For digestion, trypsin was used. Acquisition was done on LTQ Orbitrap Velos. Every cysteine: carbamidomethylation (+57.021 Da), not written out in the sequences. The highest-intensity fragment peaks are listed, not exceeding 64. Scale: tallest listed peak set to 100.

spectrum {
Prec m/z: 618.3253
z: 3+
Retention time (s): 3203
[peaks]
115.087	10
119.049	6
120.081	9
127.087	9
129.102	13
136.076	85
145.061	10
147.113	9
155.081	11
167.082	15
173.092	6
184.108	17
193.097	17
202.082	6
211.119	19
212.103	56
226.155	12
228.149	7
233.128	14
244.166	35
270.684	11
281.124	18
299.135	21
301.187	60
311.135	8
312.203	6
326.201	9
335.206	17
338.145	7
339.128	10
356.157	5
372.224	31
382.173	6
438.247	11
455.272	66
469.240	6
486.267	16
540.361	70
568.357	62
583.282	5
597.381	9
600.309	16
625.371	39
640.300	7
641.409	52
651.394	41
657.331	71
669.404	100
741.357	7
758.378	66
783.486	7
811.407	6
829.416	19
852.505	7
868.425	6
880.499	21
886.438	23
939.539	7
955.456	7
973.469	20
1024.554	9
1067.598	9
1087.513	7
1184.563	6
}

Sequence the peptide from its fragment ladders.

The precursor's neutral mass is 1851.954 Da, given m/z 618.3253 and charge 3+.

Start at 19.018 (water plus a proton) and follow the y series from the C-terminus:
y1 147.113: +128.095 = K
y2 244.166: +97.053 = P
y3 301.187: +57.021 = G
y4 372.224: +71.037 = A
y5 486.267: +114.043 = N
y6 600.309: +114.042 = N
y7 657.331: +57.022 = G
y8 758.378: +101.047 = T
y9 829.416: +71.038 = A
y10 886.438: +57.022 = G
y11 973.469: +87.031 = S
y12 1087.513: +114.044 = N
y13 1184.563: +97.050 = P
From: last y ion; to: whole peptide (MH+); difference: 668.40 = residues left unassigned

b series, reading in from the N-terminus, initial value a proton (1.007):
b2 228.149: +227.142 = possibly A + R, or L/I + N, or Q + V
b4 455.272: +227.123 = possibly A + R, or L/I + N, or Q + V
b5 568.357: +113.085 = L/I
b6 669.404: +101.047 = T
b8 880.499: +211.095 = possibly N + P
b10 1024.554: +144.055 = possibly G + S

Putting the steps together: <227.142><227.123>LTPNSGATGNNAGPK. This is not a full sequence. Read L as L or I.

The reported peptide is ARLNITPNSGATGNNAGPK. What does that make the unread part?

227.142 Da is AR, whose residues add up to 227.138.
227.123 Da is LN, whose residues add up to 227.127.
Calculated mass 1851.955 Da; observed 1851.954 Da.

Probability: 0.99
Fragment matches: 669.404 (b6), 657.331 (y7), 540.361 (a5), 455.272 (b4), 758.378 (y8), 568.357 (b5), 301.187 (y3), 212.103 (internal PN), 641.409 (a6), 651.394 (b6-18), 244.166 (y2), 372.224 (y4), 886.438 (y10), 880.499 (b8), 299.135 (internal PNS), 973.469 (y11), 211.119 (b2-17), 829.416 (y9), 281.124 (internal PNS-18), 184.108 (internal PN-28), 335.206 (b6(2+)), 600.309 (y6), 486.267 (y5), 129.102 (y1-18), 226.155 (y2-18), 155.081 (internal GP), 438.247 (b4-17), 145.061 (internal SG), 326.201 (b6-18(2+)), 127.087 (internal GP-28), 1024.554 (b10), 147.113 (y1), 955.456 (y11-18), 1087.513 (y12), 741.357 (y8-17), 640.300 (y7-17), 852.505 (a8), 228.149 (b2), 469.240 (y5-17), 1184.563 (y13), 202.082 (internal NS), 173.092 (internal AT), 811.407 (y9-18), 868.425 (y10-18), 583.282 (y6-17), 356.157 (internal PNSG)